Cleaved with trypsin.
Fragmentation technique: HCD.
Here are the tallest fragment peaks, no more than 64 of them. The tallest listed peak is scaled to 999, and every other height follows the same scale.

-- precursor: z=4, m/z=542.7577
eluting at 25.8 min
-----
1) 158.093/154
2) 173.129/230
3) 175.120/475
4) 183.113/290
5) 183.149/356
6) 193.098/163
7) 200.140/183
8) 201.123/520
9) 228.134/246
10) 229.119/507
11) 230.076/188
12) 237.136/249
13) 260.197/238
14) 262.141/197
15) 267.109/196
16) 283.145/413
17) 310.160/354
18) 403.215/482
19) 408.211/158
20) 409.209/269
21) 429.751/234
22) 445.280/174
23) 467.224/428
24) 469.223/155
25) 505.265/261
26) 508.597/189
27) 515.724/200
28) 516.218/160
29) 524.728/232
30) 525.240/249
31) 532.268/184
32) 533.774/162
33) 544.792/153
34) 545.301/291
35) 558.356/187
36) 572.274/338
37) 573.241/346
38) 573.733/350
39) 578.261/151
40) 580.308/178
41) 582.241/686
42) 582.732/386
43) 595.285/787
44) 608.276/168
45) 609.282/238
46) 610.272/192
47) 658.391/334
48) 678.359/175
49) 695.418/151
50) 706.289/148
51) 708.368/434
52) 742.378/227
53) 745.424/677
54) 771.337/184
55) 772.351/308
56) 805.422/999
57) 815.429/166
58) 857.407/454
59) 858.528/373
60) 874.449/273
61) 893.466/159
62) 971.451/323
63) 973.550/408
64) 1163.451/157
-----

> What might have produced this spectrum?
- EHGHSASLNDDLSPLQYER - 99%

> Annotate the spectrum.
805.422: y6
595.285: y4
582.241: b11(2+)
403.215: y6(2+)
175.120: y1
708.368: y5
467.224: y3
573.733: b11-NH3(2+)
573.241: b11-H2O(2+)
874.449: y7-H2O
525.240: b15(3+)
524.728: b10(2+)
515.724: b10-H2O(2+)
267.109: b2
516.218: b10-NH3(2+)
158.093: y1-NH3
578.261: y4-NH3
706.289: b7

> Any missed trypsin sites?
Missed cleavages: none.

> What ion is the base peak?
That's y6 at m/z 805.422, in other words the last 6 residues (PLQYER), charge 1+.